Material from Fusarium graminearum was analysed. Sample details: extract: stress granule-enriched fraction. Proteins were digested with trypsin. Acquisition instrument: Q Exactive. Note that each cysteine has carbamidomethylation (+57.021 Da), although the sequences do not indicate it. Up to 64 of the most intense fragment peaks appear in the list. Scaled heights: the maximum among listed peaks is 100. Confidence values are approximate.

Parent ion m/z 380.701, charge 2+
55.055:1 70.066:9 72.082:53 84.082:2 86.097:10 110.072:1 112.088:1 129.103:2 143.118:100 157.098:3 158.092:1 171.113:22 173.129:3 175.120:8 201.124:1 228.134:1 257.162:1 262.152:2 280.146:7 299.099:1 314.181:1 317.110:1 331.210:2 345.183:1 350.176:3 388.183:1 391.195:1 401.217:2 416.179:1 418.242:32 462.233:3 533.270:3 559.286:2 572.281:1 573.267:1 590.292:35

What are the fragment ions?
72.082: imm V | 112.088: imm R-NH3 | 129.103: int VG-CO | 143.118: a2 | 157.098: int VG | 158.092: y1-NH3 | 171.113: b2 | 175.120: y1 | 228.134: b3 | 257.162: y2-NH3 | 314.181: y3-NH3 | 317.110: int GDSG | 331.210: y3 | 345.183: y7^2 | 401.217: y4-NH3 | 418.242: y4 | 533.270: y5 | 572.281: y6-H2O | 573.267: y6-NH3 | 590.292: y6

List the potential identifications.
AVGDSGVR [99%]

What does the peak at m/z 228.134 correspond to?
m/z 228.134: b3, the first 3 residues (AVG), charge 1+.